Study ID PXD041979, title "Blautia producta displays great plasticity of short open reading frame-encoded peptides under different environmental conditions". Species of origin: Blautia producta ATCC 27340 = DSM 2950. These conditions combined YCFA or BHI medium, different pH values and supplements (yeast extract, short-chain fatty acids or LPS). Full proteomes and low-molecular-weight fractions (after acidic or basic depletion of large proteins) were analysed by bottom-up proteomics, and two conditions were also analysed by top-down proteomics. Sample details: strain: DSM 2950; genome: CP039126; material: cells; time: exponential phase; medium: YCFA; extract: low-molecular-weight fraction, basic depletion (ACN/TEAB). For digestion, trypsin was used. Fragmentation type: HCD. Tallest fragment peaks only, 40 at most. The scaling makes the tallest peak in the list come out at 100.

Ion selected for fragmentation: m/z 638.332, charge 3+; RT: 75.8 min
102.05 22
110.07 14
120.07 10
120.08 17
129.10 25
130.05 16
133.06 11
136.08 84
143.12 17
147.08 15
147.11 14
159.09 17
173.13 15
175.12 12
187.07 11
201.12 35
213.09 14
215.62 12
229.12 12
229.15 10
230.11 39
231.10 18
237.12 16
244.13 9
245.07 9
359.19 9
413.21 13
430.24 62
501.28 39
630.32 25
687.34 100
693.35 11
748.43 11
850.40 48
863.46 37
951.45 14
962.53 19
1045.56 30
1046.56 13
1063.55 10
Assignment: GILLHDVDVTYGEAPGTR
Conf.: very strong
Formula: C84H133N23O28; Calculated mass: 1911.9690 Da; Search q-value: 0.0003
Peak annotations: 102.05 (imm E) | 110.07 (imm H) | 136.08 (imm Y) | 143.12 (a(2)) | 173.13 (internal VT-CO) | 175.12 (y(1)) | 187.07 (internal GE) | 201.12 (internal VT) | 215.62 (y(4)^2+) | 413.21 (y(4)-NH3) | 430.24 (y(4)) | 501.28 (y(5)) | 630.32 (y(6)) | 687.34 (y(7)) | 748.43 (b(7)) | 850.40 (y(8)) | 863.46 (b(8)) | 951.45 (y(9)) | 962.53 (b(9)) | 1045.56 (b(10)-H2O)